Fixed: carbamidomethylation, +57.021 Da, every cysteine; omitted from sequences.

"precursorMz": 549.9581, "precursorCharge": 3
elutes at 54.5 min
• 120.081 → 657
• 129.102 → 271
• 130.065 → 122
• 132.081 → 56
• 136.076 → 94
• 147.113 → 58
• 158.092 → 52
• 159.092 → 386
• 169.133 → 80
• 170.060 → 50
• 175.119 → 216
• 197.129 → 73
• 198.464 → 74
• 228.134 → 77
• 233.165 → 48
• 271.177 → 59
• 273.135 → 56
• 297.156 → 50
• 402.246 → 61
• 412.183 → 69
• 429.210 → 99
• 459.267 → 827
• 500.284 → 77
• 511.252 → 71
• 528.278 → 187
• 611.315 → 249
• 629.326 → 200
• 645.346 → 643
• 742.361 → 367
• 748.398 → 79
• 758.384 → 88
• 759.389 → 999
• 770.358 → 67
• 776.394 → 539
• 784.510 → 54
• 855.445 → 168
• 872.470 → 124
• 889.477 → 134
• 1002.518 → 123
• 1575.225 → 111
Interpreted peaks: y1 (175.12), y3 (402.25), y4 (459.27), y5 (645.35), y6 (759.39), y7 (872.47), b4 (429.21), b5 (528.28), b6 (629.33), b7 (776.39), b8 (889.48), y1-NH3 (158.09), y2-NH3 (271.18), y6-NH3 (742.36), y7-NH3 (855.45), y8-NH3 (1002.52), b3-H2O (297.16), b4-NH3 (412.18), b5-NH3 (511.25), b6-H2O (611.32), b7-H2O (758.38), a5 (500.28), a7 (748.40), internal IN (228.13), imm(F) (120.08), imm(W) (159.09)
Candidate: KGENVTFINWGNLR
ID confidence: near certain, 99%
Other possibilities: none close
Modifications: none
Molecular formula: C74H114N22O21
Theoretical neutral mass: 1646.8529 Da
Mass error: -0.3 ppm
Matched intensity: 84%
Bonds covered: 9 of 13
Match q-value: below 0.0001
Source protein: Proline--tRNA ligase (A0A3Q0KMZ1)
Protein positions: 558-571
Protein's organism: Schistosoma mansoni

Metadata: The sample was obtained from Schistosoma mansoni. The study maps the proteins of the esophagus and gut of adult Schistosoma mansoni to find vaccine candidates targeted by protective immunity. Dissected esophageal fragments and male heads were compared by shotgun proteomics with the posterior third of the male body, used as a reference proteome for relative quantification. Conditions of this sample: material: esophageal fragment; time: adult, 45 days after mouse infection. Cleaved with trypsin.